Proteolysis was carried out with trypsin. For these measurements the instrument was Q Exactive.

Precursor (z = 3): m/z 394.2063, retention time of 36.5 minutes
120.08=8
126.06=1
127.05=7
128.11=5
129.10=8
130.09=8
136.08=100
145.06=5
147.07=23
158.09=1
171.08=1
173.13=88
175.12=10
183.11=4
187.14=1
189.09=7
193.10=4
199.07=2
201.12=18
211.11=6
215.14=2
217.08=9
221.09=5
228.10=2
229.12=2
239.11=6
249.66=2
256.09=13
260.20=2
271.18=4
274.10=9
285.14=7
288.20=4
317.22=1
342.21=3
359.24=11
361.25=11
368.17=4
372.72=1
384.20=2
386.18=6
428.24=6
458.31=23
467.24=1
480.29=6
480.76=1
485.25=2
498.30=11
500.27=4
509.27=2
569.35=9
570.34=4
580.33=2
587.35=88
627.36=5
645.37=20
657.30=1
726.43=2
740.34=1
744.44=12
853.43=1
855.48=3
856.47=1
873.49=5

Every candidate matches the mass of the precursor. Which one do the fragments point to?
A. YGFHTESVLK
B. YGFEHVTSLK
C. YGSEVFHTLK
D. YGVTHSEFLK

Best fit: C

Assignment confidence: 0.99
Assigned peaks: 120.08 = immonium F | 129.10 = y1-18 | 130.09 = y1-17 | 136.08 = immonium Y | 193.10 = a2 | 221.09 = b2 | 249.66 = y4^2 | 256.09 = internal-GSE-18 | 260.20 = y2 | 274.10 = internal-GSE | 361.25 = y3 | 368.17 = internal-FHT-18 | 372.72 = y6^2 | 384.20 = internal-VFH | 386.18 = internal-FHT | 428.24 = y7-18^2 | 480.29 = y4-18 | 480.76 = y8^2 | 485.25 = internal-VFHT | 498.30 = y4 | 500.27 = y9-18^2 | 509.27 = y9^2 | 627.36 = y5-18 | 645.37 = y5 | 726.43 = y6-18 | 744.44 = y6 | 855.48 = y7-18 | 873.49 = y7